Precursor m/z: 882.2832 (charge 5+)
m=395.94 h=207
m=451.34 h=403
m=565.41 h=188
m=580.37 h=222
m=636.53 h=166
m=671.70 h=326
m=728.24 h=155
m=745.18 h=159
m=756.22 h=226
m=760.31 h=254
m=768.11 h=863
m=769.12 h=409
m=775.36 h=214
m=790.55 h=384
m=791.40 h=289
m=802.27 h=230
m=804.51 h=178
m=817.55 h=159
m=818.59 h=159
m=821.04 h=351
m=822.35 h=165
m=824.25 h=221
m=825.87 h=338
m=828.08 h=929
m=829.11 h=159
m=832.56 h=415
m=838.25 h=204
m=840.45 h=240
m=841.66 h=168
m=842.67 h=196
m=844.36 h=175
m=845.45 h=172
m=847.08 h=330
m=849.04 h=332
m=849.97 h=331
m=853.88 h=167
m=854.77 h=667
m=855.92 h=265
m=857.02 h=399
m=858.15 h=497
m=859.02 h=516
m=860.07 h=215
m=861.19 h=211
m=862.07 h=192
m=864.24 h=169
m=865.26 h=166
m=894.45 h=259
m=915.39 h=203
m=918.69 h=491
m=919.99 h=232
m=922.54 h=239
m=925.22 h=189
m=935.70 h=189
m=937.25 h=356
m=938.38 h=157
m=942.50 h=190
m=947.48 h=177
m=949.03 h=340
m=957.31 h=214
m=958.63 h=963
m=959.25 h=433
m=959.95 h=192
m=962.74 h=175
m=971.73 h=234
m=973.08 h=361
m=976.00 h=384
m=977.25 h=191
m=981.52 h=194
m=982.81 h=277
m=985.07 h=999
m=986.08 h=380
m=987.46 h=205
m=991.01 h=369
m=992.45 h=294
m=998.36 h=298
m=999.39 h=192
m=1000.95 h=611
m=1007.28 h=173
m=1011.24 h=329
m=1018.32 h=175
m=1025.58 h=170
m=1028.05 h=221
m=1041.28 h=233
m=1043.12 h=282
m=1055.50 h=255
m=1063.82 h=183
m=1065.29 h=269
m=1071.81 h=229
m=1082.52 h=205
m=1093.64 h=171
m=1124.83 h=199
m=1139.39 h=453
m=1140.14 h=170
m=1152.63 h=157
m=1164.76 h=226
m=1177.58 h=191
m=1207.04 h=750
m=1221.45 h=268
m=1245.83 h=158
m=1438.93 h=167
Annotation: 395.94 (y4²⁺), 451.34 (y1), 580.37 (y2), 768.11 (y11²⁺), 790.55 (y4), 918.69 (y19³⁺), 985.07 (y21³⁺), 1043.12 (b16²⁺), 1071.81 (b17²⁺), 1164.76 (b18²⁺), 1221.45 (b19²⁺)
Likeliest peptide: (+304.21)-EEFQQYAAALQAGMEIGWLK(+304.21)PVIGSQYPLEK(+304.21)
Reliability: 0.90
Modified residues: a TMTpro tag on the N-terminus, a TMTpro tag on K20 and a TMTpro tag on K31; Formula: C185[13C]21H319N41[15N]6O56S; Intensity explained: 16%; Bonds covered: 10 of 30; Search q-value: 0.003; Stretches of unproven order: E1-L10, Q11-A12, G13-I16, P21-Y27, P28-L29

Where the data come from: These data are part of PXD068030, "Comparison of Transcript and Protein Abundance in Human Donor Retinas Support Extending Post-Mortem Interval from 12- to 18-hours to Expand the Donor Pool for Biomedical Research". Sample source (organism): Homo sapiens. Conditions of this sample: material: retina (macular punch inferior to fovea); mixed in multiplex: post-mortem interval 12 h and 18 h, 7 donors; fraction: high pH fraction 50% acetonitrile. Proteolysis: trypsin. Which instrument and fragmentation? Orbitrap Eclipse and CID. MS2 resolution: low (0.5 m/z tolerance).